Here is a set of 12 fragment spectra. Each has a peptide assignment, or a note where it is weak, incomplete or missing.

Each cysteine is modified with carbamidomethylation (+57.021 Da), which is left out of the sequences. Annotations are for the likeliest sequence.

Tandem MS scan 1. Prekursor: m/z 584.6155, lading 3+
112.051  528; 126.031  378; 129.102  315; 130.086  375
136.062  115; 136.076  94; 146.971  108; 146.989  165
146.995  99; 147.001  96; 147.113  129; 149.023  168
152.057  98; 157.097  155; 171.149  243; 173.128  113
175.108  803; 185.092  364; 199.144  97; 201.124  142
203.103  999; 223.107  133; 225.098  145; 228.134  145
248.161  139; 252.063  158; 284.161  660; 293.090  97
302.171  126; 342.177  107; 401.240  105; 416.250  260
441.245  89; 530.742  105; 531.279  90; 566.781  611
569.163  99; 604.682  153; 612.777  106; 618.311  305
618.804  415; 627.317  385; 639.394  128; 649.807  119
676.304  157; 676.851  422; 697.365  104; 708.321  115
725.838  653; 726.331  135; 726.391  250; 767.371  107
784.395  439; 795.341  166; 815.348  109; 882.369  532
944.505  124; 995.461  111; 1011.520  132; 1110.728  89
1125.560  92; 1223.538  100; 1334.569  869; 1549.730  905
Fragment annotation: 203.103 -> b2, 1549.730 -> y14, 1334.569 -> y12-NH3, 175.108 -> a2, 284.161 -> b3-H2O, 725.838 -> y13(2+), 882.369 -> y8, 784.395 -> y8-H3PO4, 676.851 -> y13-H3PO4(2+), 627.317 -> y12-H3PO4(2+), 130.086 -> y1-NH3, 185.092 -> b2-H2O, 129.102 -> y1-H2O, 416.250 -> y4-H3PO4, 726.391 -> y14-H3PO4(2+), 171.149 -> internal VV-CO, 795.341 -> y7, 676.304 -> y12(2+), 228.134 -> internal VQ, 201.124 -> internal TV, 248.161 -> y2, 1011.520 -> y10-H3PO4, 147.113 -> y1, 302.171 -> b3, 173.128 -> internal TV-CO, 995.461 -> y9, 342.177 -> internal VQN, 401.240 -> b4, 697.365 -> y7-H3PO4, 1223.538 -> y11, 199.144 -> internal VV, 1125.560 -> y11-H3PO4, 441.245 -> internal VVQN
Proposed peptides:
#1 TTVVQNNLSSGHS[Phospho]VTK [90%]
#2 TTVVQNNLSS[Phospho]GHSVTK [5%]

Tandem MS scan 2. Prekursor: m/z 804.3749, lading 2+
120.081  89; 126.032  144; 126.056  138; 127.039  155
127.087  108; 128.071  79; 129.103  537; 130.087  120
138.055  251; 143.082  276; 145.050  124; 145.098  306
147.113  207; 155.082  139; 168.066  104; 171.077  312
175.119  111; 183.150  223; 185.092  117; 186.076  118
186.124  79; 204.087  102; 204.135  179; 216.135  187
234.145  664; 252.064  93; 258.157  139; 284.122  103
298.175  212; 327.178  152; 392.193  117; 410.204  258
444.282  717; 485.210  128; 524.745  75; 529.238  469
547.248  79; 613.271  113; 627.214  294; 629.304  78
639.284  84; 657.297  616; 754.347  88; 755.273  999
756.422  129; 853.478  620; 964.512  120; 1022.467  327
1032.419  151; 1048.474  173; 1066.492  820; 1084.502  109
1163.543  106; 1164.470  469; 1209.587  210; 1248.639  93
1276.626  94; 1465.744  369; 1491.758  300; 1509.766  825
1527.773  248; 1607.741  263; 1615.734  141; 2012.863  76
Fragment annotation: 755.273 -> b6, 1066.492 -> b10-H3PO4, 444.282 -> y4, 234.145 -> y2, 853.478 -> y8, 657.297 -> b6-H3PO4, 129.103 -> y1-H2O, 529.238 -> b5-H3PO4, 1164.470 -> b10, 627.214 -> b5, 1607.741 -> precursor, 410.204 -> internal PPTN, 298.175 -> internal PIS, 147.113 -> y1, 216.135 -> y2-H2O, 327.178 -> b3-H3PO4, 1032.419 -> b9-H2O, 258.157 -> b2, 756.422 -> y7, 130.087 -> y1-NH3, 964.512 -> y9-NH3, 1163.543 -> b11-H3PO4, 1276.626 -> b12-H3PO4, 754.347 -> b7-H3PO4
Proposed peptides:
#1 RTS[Phospho]SDQPPTNPISK [75%]
#2 RTSS[Phospho]DQPPTNPISK [20%]

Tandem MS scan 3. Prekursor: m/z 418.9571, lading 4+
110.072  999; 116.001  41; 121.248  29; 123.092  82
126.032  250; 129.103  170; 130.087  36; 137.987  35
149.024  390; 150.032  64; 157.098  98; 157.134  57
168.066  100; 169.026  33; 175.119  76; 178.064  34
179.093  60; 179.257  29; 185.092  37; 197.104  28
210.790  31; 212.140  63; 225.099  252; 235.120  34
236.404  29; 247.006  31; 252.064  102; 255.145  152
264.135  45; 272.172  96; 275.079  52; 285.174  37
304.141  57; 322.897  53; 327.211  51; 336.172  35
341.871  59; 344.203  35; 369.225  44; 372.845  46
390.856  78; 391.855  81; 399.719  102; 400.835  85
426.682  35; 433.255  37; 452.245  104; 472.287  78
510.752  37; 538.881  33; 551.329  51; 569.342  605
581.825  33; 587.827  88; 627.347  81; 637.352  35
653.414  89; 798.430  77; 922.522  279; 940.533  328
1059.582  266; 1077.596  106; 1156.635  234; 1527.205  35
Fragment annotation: 110.072 -> Imm-H, 569.342 -> y5, 922.522 -> y9-H3PO4, 1059.582 -> y10-H3PO4, 225.099 -> b2, 1156.635 -> y11-H3PO4, 255.145 -> y2-NH3, 157.098 -> internal SP-CO, 272.172 -> y2, 627.347 -> y12-H3PO4(2+), 472.287 -> y4, 175.119 -> y1, 304.141 -> b3-H2O, 551.329 -> y5-H2O, 285.174 -> y5(2+), 185.092 -> internal SP, 510.752 -> y9(2+), 433.255 -> y8-H3PO4(2+), 235.120 -> internal PH, 197.104 -> a2
Proposed peptides:
#1 HSPPPHGARS[Phospho]PSLPR [99%]

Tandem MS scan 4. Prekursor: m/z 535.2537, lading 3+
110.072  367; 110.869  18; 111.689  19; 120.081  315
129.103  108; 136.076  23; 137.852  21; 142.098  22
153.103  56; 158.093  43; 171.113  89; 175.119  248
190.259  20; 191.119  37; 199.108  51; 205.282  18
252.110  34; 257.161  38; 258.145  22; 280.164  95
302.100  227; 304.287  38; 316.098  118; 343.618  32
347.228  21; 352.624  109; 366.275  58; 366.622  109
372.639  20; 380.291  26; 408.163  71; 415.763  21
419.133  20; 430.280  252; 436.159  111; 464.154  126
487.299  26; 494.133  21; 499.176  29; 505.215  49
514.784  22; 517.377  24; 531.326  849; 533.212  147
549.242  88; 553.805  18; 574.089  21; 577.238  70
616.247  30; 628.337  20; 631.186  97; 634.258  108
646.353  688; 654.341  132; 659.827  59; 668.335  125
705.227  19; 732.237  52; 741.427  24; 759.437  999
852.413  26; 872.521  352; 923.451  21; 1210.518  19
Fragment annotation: 759.437 -> y7, 531.326 -> y5, 646.353 -> y6, 110.072 -> Imm-H, 872.521 -> y8, 430.280 -> y4, 175.119 -> y1, 654.341 -> y12-H3PO4(2+), 366.622 -> b6(2+), 634.258 -> b6-H3PO4, 631.186 -> internal PS[Phospho]DNH, 171.113 -> a2, 732.237 -> b6, 199.108 -> b2, 158.093 -> y1-NH3, 257.161 -> y2-NH3, 252.110 -> internal NH, 741.427 -> y7-H2O, 258.145 -> internal TGV, 494.133 -> internal PS[Phospho]DN, 628.337 -> y6-H2O, 553.805 -> y10-NH3(2+)
Proposed peptides:
#1 TPS[Phospho]DNHLLDTGVVR [99%]

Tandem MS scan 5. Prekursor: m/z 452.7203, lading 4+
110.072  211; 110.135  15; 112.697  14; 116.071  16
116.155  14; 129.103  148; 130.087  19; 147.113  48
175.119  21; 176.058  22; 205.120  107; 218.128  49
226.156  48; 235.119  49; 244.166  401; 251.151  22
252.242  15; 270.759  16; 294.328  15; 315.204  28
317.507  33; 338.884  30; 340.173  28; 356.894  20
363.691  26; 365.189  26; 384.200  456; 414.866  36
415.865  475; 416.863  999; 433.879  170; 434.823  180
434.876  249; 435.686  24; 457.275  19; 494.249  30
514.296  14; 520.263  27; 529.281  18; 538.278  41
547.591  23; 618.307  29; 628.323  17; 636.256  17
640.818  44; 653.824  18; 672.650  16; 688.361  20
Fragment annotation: 384.200 -> b4-H3PO4, 244.166 -> y2, 110.072 -> Imm-H, 129.103 -> y1-H2O, 147.113 -> y1, 226.156 -> y2-H2O, 538.278 -> y11(2+), 315.204 -> y3, 435.686 -> b8(2+), 688.361 -> y8, 130.087 -> y1-NH3, 457.275 -> y5, 529.281 -> y11-H2O(2+), 636.256 -> b6
Proposed peptides:
#1 RGTS[Phospho]PGPHLHSGSAAAPK [85%]
#2 RGT[Phospho]SPGPHLHSGSAAAPK [15%]

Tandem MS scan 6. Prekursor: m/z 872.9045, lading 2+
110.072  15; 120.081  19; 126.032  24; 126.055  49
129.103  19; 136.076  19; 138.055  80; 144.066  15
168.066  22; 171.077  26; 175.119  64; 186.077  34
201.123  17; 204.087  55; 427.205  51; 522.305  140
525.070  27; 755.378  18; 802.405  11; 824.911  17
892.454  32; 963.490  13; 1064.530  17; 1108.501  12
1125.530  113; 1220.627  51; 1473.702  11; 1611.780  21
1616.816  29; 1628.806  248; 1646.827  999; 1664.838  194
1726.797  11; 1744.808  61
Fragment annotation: 522.305 -> y4, 1125.530 -> b12-H3PO4, 175.119 -> y1, 1744.808 -> precursor, 427.205 -> b4-H3PO4, 1220.627 -> y12, 892.454 -> y8, 120.081 -> Imm-F, 755.378 -> b8-H3PO4, 1064.530 -> y10, 963.490 -> y9
Proposed peptides:
#1 RSNS[Phospho]GVTAPSADFSLR [60%]
#2 RS[Phospho]NSGVTAPSADFSLR [25%]

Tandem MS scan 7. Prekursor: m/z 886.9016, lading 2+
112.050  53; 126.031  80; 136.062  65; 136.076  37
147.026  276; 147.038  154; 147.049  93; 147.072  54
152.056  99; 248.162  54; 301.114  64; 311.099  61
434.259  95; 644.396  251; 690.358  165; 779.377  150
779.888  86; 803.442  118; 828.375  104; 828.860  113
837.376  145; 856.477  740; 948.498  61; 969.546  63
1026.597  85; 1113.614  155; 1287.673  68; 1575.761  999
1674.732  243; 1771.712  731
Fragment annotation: 856.477 -> y8, 644.396 -> y6, 1113.614 -> y11, 434.259 -> y4, 1287.673 -> y13, 301.114 -> b4-H3PO4, 248.162 -> y2
Proposed peptides:
#1 S[Phospho]SSGSSSSGLPDPLSVTK [30%]
#2 SS[Phospho]SGSSSSGLPDPLSVTK [25%]
#3 SSS[Phospho]GSSSSGLPDPLSVTK [25%]
#4 SSSGS[Phospho]SSSGLPDPLSVTK [15%]

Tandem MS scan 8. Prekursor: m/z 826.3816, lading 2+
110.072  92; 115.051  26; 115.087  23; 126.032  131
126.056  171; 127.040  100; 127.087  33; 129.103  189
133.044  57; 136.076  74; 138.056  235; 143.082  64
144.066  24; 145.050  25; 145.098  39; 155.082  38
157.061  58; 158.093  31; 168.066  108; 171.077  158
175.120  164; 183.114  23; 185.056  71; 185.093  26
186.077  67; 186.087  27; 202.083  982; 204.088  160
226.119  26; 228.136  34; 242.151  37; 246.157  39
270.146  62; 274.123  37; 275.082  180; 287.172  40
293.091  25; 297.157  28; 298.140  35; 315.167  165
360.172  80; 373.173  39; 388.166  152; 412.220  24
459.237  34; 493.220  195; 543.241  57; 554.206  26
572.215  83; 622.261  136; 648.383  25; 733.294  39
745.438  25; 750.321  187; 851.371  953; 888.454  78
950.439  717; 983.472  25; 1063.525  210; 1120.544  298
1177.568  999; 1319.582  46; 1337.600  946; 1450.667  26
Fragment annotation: 1177.568 -> y11, 202.083 -> b2, 851.371 -> y7, 1337.600 -> y12, 950.439 -> y8, 1120.544 -> y10, 1063.525 -> y9, 493.220 -> y4, 750.321 -> y6, 275.082 -> internal CGG, 315.167 -> b3, 175.120 -> y1, 388.166 -> internal NIC, 622.261 -> y5, 572.215 -> b6-NH3, 185.056 -> b2-NH3, 133.044 -> Imm-C(cam), 1319.582 -> y12-H2O, 287.172 -> a3, 733.294 -> y6-NH3, 246.157 -> y2, 274.123 -> internal IC, 298.140 -> b3-NH3, 228.136 -> internal NI, 158.093 -> y1-NH3, 297.157 -> b3-H2O, 115.051 -> internal GG
Proposed peptides:
#1 SNICGGLVTQESCAR [99%]

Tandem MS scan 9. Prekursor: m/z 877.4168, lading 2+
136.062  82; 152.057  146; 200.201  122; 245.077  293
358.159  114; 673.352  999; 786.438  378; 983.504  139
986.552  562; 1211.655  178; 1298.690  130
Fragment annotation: 673.352 -> y6, 986.552 -> y9, 786.438 -> y7, 245.077 -> b2, 1211.655 -> y12-H3PO4, 983.504 -> b10-H3PO4, 1298.690 -> y13-H3PO4, 358.159 -> b3
Proposed peptides:
#1 DELSGS[Phospho]VSILPSNDIK [75%]
#2 DELS[Phospho]GSVSILPSNDIK [15%]

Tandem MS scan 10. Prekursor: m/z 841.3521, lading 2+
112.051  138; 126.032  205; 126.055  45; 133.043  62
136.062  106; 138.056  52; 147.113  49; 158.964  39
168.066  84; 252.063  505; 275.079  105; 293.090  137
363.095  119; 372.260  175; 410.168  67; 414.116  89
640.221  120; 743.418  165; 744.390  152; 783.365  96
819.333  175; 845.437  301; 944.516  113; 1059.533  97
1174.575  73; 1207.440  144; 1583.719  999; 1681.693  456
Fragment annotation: 1681.693 -> precursor, 845.437 -> y8, 372.260 -> y3, 744.390 -> y7, 640.221 -> b6-H3PO4, 944.516 -> y9, 1059.533 -> y10, 410.168 -> b4-H3PO4, 147.113 -> y1
Proposed peptides:
#1 [Gln->pyro-Glu]-QQST[Phospho]DDVTGDEAPKK [55%]
#2 [Gln->pyro-Glu]-QQS[Phospho]TDDVTGDEAPKK [45%]

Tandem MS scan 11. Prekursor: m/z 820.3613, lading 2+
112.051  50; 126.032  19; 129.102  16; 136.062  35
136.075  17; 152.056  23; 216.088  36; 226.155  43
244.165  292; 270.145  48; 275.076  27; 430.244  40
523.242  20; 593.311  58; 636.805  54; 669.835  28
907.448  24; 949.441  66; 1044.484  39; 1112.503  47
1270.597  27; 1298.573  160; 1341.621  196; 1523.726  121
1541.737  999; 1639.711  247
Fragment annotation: 244.165 -> y2, 1639.711 -> precursor, 1341.621 -> y11-H3PO4, 1298.573 -> b11-H3PO4, 949.441 -> b9-H3PO4, 593.311 -> y4, 636.805 -> y10(2+), 270.145 -> b3-H3PO4, 1112.503 -> b10-H3PO4, 226.155 -> y2-H2O, 430.244 -> y3, 1044.484 -> y8, 907.448 -> y7, 136.075 -> Imm-Y, 129.102 -> y1-H2O
Proposed peptides:
#1 SLS[Phospho]LDHAQDYWPK [75%]
#2 S[Phospho]LSLDHAQDYWPK [25%]

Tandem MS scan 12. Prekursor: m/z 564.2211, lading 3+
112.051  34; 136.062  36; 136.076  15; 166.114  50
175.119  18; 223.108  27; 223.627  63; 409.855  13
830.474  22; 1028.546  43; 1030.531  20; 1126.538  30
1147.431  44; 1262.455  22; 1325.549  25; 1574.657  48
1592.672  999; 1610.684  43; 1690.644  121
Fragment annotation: 1690.644 -> precursor, 223.627 -> y3(2+), 166.114 -> y2(2+), 1147.431 -> b9-H3PO4, 1262.455 -> b10-H3PO4, 175.119 -> y1, 136.076 -> Imm-Y
Proposed peptides:
#1 S[Phospho]YDRDSYYDDRR [55%]
#2 SYDRDS[Phospho]YYDDRR [30%]

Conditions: The sample was obtained from Exaiptasia diaphana. The proteins were cleaved with trypsin. The software merged each recognised isotope cluster into one peak at charge 1.